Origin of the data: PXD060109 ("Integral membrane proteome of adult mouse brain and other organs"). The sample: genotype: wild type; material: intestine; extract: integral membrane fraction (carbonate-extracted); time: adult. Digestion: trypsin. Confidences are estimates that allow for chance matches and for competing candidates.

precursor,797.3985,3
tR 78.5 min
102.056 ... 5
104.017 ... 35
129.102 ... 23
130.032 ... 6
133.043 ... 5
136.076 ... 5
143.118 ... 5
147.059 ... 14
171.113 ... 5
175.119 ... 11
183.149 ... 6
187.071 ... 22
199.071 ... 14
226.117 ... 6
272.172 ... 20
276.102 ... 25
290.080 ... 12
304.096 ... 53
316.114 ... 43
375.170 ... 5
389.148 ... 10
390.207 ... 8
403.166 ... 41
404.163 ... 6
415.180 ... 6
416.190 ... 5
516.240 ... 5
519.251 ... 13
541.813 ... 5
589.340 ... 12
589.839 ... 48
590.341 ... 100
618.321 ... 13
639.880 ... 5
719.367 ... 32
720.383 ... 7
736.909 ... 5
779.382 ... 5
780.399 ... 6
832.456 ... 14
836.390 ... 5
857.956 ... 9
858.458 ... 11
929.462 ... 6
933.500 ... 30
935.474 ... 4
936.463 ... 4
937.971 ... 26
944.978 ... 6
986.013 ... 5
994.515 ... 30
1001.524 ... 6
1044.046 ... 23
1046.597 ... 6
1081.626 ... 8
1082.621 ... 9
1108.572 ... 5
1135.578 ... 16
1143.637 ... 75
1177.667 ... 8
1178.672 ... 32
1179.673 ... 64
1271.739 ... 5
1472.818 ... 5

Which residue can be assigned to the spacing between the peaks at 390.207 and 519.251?
The residue matching the gap of 129.044 is glutamate (E), residue mass 129.043.

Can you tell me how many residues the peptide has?
Peptide length = 20 residues.

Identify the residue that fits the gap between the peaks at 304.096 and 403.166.
Spacing 99.070 -> valine (V), residue mass 99.068.

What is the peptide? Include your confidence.
* C(pam)EVLC(cam)NQSNKPITLTVEQSR: fairly confident, 90%

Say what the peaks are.
175.119 -> y1, 390.207 -> y3, 519.251 -> y4, 618.321 -> y5, 719.367 -> y6, 832.456 -> y7, 933.500 -> y8, 1143.637 -> y10, 1271.739 -> y11, 1472.818 -> y13, 736.909 -> y13(2+), 857.956 -> y15(2+), 937.971 -> y16(2+), 994.515 -> y17(2+), 1044.046 -> y18(2+), 1108.572 -> y19(2+), 304.096 -> b2, 403.166 -> b3, 936.463 -> b16(2+), 929.462 -> y16-NH3(2+), 986.013 -> y17-NH3(2+), 147.059 -> a1, 276.102 -> a2, 375.170 -> a3, 102.056 -> E immonium, 133.043 -> C(cam) immonium, 858.458 -> y15(2+) iso1

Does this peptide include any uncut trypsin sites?
There are none.

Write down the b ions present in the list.
b2, b3 and b16.

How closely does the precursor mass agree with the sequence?
The calculated m/z is 797.3983, so the error is +0.3 ppm.